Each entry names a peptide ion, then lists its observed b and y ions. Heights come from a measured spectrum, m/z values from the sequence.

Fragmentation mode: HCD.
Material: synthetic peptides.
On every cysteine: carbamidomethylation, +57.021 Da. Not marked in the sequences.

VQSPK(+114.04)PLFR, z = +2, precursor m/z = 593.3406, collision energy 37
175.119	16.0 <y1>
228.134	82.0 <b2>
315.166	9.0 <b3>
322.187	6.0 <y2>
387.735	4.0 <y5^2>
435.271	4.0 <y3>
436.261	53.0 <y6^2>
479.777	6.0 <y7^2>
532.324	80.0 <y4>
774.462	11.0 <y5>
871.515	72.0 <y6>
958.547	100.0 <y7>
1086.605	3.0 <y8>

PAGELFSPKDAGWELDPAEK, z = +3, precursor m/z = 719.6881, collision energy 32
147.113	8.0 <y1>
169.097	28.0 <b2>
226.119	10.0 <b3>
276.155	11.0 <y2>
347.193	4.0 <y3>
355.161	27.0 <b4>
444.245	100.0 <y4>
468.245	13.0 <b5>
494.243	1.0 <y8^2>
521.764	4.0 <b10^2>
557.282	2.0 <b11^2>
559.272	9.0 <y5>
585.793	1.0 <b12^2>
615.314	9.0 <b6>
672.356	13.0 <y6>
678.833	2.0 <b13^2>
679.833	3.0 <y12^2>
702.346	9.0 <b7>
728.359	15.0 <y13^2>
743.354	6.0 <b14^2>
771.875	10.0 <y14^2>
799.896	2.0 <b15^2>
801.399	14.0 <y7>
845.410	8.0 <y15^2>
857.410	7.0 <b16^2>
901.952	7.0 <y16^2>
927.493	2.0 <b9>
966.473	3.0 <y17^2>
987.478	6.0 <y8>
994.984	21.0 <y18^2>
1030.502	19.0 <y19^2>
1042.520	2.0 <b10>
1044.500	10.0 <y9>
1113.557	2.0 <b11>
1115.537	7.0 <y10>
1170.579	3.0 <b12>
1230.564	9.0 <y11>
1356.658	1.0 <b13>
1358.659	2.0 <y12>
1455.711	5.0 <y13>
1542.743	3.0 <y14>

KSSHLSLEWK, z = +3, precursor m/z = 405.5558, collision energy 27
147.113	31.0 <y1>
220.616	12.0 <b4^2>
277.158	6.0 <b5^2>
320.674	10.0 <b6^2>
333.192	94.0 <y2>
377.216	5.0 <b7^2>
388.221	5.0 <y6^2>
440.225	72.0 <b4>
441.738	11.0 <b8^2>
456.751	37.0 <y7^2>
462.235	18.0 <y3>
500.267	12.0 <y8^2>
534.777	18.0 <b9^2>
543.783	81.0 <y9^2>
553.309	4.0 <b5>
575.319	32.0 <y4>
640.341	5.0 <b6>
662.351	100.0 <y5>
753.425	4.0 <b7>
775.435	26.0 <y6>
882.468	9.0 <b8>
912.494	3.0 <y7>

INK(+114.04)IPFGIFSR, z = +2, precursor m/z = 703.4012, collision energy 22
175.119	7.0 <y1>
228.134	2.0 <b2>
262.151	2.0 <y2>
409.219	5.0 <y3>
470.272	17.0 <b3>
579.325	3.0 <y5>
583.356	51.0 <b4>
589.838	13.0 <y9^2>
646.859	17.0 <y10^2>
726.393	1.0 <y6>
823.446	100.0 <y7>
827.477	3.0 <b6>
936.530	16.0 <y8>
997.583	4.0 <b8>
1144.651	1.0 <b9>
1178.668	5.0 <y9>

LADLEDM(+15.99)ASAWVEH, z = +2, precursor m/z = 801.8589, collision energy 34
156.077	60.0 <y1>
185.128	28.0 <b2>
285.119	32.0 <y2>
300.155	100.0 <b3>
384.188	29.0 <y3>
413.239	4.0 <b4>
542.282	2.0 <b5>
570.267	19.0 <y4>
641.304	11.0 <y5>
657.309	2.0 <b6>
728.336	14.0 <y6>
799.373	10.0 <y7>
946.409	4.0 <y8>
1061.436	8.0 <y9>
1190.478	5.0 <y10>
1303.562	1.0 <y11>
1418.589	1.0 <y12>

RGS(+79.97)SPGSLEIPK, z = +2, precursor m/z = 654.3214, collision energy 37
147.113	19.0 <y1>
214.130	6.0 <b2>
244.166	100.0 <y2>
355.137	1.0 <b7^2>
357.250	5.0 <y3>
381.128	3.0 <b3>
468.160	3.0 <b4>
622.234	2.0 <b6>
709.266	7.0 <b7>
822.351	5.0 <b8>
951.393	27.0 <b9>
1064.477	6.0 <b10>

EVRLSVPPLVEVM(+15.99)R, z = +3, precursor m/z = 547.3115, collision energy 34
175.119	7.0 <y1>
229.118	3.0 <b2>
322.154	2.0 <y2>
325.171	2.0 <y5^2>
342.706	3.0 <b6^2>
385.219	3.0 <b3>
391.232	37.0 <b7^2>
421.223	12.0 <y3>
430.239	23.0 <y7^2>
439.758	12.0 <b8^2>
478.765	76.0 <y8^2>
496.300	3.0 <b9^2>
550.265	23.0 <y4>
585.336	45.0 <b5>
649.334	31.0 <y5>
684.404	100.0 <b6>
762.418	11.0 <y6>
781.457	1.0 <b7>
859.471	22.0 <y7>
956.523	2.0 <y8>
991.594	9.0 <b9>

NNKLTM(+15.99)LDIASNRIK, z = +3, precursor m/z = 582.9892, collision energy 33
147.113	11.0 <y1>
229.093	15.0 <b2>
260.197	3.0 <y2>
309.190	7.0 <y5^2>
344.709	16.0 <y6^2>
357.188	6.0 <b3>
359.681	7.0 <b6^2>
401.251	18.0 <y7^2>
416.223	2.0 <b7^2>
416.298	3.0 <y3>
458.764	6.0 <y8^2>
470.272	12.0 <b4>
473.737	14.0 <b8^2>
515.306	5.0 <y9^2>
530.341	11.0 <y4>
571.320	9.0 <b5>
588.824	6.0 <y10^2>
617.373	65.0 <y5>
639.348	14.0 <y11^2>
688.410	100.0 <y6>
695.890	17.0 <y12^2>
718.355	16.0 <b6>
744.385	2.0 <b13^2>
759.937	13.0 <y13^2>
801.494	35.0 <y7>
816.959	3.0 <y14^2>
916.521	22.0 <y8>
946.466	21.0 <b8>
1029.605	8.0 <y9>

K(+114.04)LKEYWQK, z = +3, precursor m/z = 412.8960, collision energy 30
147.113	62.0 <y1>
231.129	6.0 <y3^2>
275.171	45.0 <y2>
312.661	12.0 <y4^2>
356.229	7.0 <b2>
377.182	2.0 <y5^2>
441.229	55.0 <y6^2>
461.251	100.0 <y3>
481.758	3.0 <b6^2>
484.324	1.0 <b3>
497.771	60.0 <y7^2>
545.788	2.0 <b7^2>
613.367	6.0 <b4>
624.314	64.0 <y4>
753.357	59.0 <y5>
776.430	7.0 <b5>
881.452	40.0 <y6>
962.509	2.0 <b6>
994.536	22.0 <y7>

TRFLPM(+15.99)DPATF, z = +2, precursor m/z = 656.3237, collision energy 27
166.086	24.0 <y1>
258.156	5.0 <b2>
267.134	49.0 <y2>
308.184	1.0 <b5^2>
381.702	2.0 <b6^2>
405.224	6.0 <b3>
435.224	18.0 <y4>
439.215	16.0 <b7^2>
487.742	26.0 <b8^2>
518.309	100.0 <b4>
523.260	15.0 <b9^2>
550.251	5.0 <y5>
573.784	28.0 <b10^2>
762.397	15.0 <b6>
794.339	38.0 <y7>
877.424	81.0 <b7>
907.423	1.0 <y8>
974.476	2.0 <b8>
1045.514	60.0 <b9>
1146.561	15.0 <b10>

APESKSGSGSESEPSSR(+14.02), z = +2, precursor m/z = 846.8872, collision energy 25
189.135	9.0 <y1>
298.140	8.0 <b3>
385.172	9.0 <b4>
460.251	69.0 <y4>
513.267	68.0 <b5>
600.299	32.0 <b6>
657.320	12.0 <b7>
676.326	21.0 <y6>
698.321	95.0 <y14^2>
744.352	9.0 <b8>
762.842	41.0 <y15^2>
811.369	39.0 <y16^2>
949.422	29.0 <y9>
1017.448	12.0 <b11>
1036.454	24.0 <y10>
1093.476	47.0 <y11>
1104.480	7.0 <b12>
1180.508	100.0 <y12>
1233.523	52.0 <b13>

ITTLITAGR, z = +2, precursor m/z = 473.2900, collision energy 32
175.119	41.7 <y1>
215.139	29.2 <b2>
303.178	12.5 <y3>
316.187	4.2 <b3>
404.225	58.3 <y4>
517.309	83.3 <y5>
630.393	41.7 <y6>
731.441	100.0 <y7>
832.489	45.8 <y8>

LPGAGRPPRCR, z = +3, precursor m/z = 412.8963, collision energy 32
175.119	7.1 <y1>
211.144	1.8 <b2>
343.182	5.4 <y5^2>
449.743	3.6 <y7^2>
485.262	14.3 <y8^2>
513.772	100.0 <y9^2>
562.299	44.6 <y10^2>
685.356	5.4 <y5>

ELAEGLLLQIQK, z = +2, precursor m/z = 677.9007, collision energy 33
147.113	41.0 <y1>
243.134	86.0 <b2>
275.171	44.0 <y2>
314.171	31.0 <b3>
388.255	73.0 <y3>
443.214	5.0 <b4>
500.235	8.0 <b5>
516.314	65.0 <y4>
613.319	14.0 <b6>
629.398	97.0 <y5>
726.403	16.0 <b7>
742.482	84.0 <y6>
839.487	7.0 <b8>
855.566	28.0 <y7>
912.588	100.0 <y8>
967.546	4.0 <b9>
1041.630	47.0 <y9>
1112.667	61.0 <y10>